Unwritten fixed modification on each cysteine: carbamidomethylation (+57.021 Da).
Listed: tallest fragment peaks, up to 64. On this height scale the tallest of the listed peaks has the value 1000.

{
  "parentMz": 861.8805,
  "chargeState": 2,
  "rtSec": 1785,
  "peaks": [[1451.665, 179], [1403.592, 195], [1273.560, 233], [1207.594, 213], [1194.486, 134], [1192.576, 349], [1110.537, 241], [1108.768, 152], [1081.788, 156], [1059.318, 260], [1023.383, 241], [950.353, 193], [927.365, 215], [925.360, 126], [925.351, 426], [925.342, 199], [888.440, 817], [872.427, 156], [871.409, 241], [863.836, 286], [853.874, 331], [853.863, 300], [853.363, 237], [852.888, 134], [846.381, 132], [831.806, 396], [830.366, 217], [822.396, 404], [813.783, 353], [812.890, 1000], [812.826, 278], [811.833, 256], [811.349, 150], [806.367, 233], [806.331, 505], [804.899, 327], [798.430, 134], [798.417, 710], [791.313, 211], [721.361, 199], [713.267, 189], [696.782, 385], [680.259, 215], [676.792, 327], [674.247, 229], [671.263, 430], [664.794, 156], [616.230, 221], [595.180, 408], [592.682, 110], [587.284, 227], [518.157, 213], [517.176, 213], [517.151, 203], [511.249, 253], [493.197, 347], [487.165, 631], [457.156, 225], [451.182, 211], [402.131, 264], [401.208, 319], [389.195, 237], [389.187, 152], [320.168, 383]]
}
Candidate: YRS(ph)PEPDPYLSYR, probability 90%
Modifications: phosphorylation on S3; Precursor error: +0.8 ppm; Matched intensity: 23%; Backbone bonds with an ion: 4 of 12; Source protein: Dual specificity protein kinase CLK3 (CLK3, P49761); Protein positions: 7-19; Taxon: Homo sapiens; Neutral mass: 1721.746 Da; Residues whose order the peaks leave open: Y1-R2, P4-E5, P6-D7, P8-R13
Fragment ions:
* 320.168 = b2
* 389.195 = b3-H3PO4
* 487.165 = b3
* 713.267 = b5
* 798.417 = y6
* 812.890 = p-H3PO4^2
* 852.888 = p-H2O^2
* 853.363 = p-NH3^2
* 853.863 = p-NH3^2 isotope
* 925.342 = b7
* 1403.592 = y11

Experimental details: Origin (species): Homo sapiens. Recorded for this sample: strain: HEK293T; material: cell lysate; extract: TiO2 phosphopeptide enrichment. The enzyme used for digestion was trypsin.